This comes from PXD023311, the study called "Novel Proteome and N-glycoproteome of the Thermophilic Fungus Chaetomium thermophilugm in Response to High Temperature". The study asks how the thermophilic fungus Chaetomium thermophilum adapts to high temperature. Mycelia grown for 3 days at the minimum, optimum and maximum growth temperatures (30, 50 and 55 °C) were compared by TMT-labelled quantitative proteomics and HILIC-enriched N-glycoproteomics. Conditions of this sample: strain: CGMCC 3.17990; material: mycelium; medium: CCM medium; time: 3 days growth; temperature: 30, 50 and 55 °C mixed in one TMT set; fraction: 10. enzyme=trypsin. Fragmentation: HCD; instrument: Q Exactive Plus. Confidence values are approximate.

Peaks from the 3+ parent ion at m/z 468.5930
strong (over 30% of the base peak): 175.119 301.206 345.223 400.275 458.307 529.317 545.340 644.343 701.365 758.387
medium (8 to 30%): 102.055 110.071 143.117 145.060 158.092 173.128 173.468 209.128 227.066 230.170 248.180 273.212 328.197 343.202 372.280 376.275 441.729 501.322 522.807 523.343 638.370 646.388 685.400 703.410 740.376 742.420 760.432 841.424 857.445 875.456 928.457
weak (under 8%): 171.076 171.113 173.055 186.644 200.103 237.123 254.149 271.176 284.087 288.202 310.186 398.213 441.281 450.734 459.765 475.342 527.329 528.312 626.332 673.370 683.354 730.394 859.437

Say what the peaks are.
400.28 → b(2)
345.22 → y(3)
545.34 → y(5)
529.32 → b(3)
458.31 → y(4)
301.21 → b(1)
644.34 → b(4)
758.39 → b(6)
701.37 → b(5)
175.12 → y(1)
230.17 → cleaved tag
742.42 → y(8)-H2O
703.41 → y(7)
646.39 → y(6)
372.28 → a(2)
760.43 → y(8)
343.20 → y(7)-H2O++
740.38 → b(6)-H2O
501.32 → a(3)
685.40 → y(7)-H2O
857.45 → y(9)-H2O
328.20 → y(3)-NH3
928.46 → b(8)-H2O
273.21 → a(1)
875.46 → y(9)
841.42 → b(7)-H2O
102.06 → immonium E
158.09 → y(1)-NH3
145.06 → internal N(deam)G-CO
143.12 → internal IG-CO
730.39 → a(6)
673.37 → a(5)
528.31 → y(5)-NH3
271.18 → y(2)-NH3
859.44 → b(7)
626.33 → b(4)-H2O
288.20 → y(2)
441.28 → y(4)-NH3
173.06 → internal N(deam)G
171.11 → internal IG
683.35 → b(5)-H2O
527.33 → y(5)-H2O

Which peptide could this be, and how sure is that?
1. (tmt)-AVEN(deam)GGTSIGIR - very strong

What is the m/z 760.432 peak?
m/z 760.432 is labelled y(8), which refers to the last 8 residues (GGTSIGIR), charge 1+.

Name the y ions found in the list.
y1, y2, y3, y4, y5, y6, y7, y8 and y9.

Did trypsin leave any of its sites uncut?
Missed sites: 0.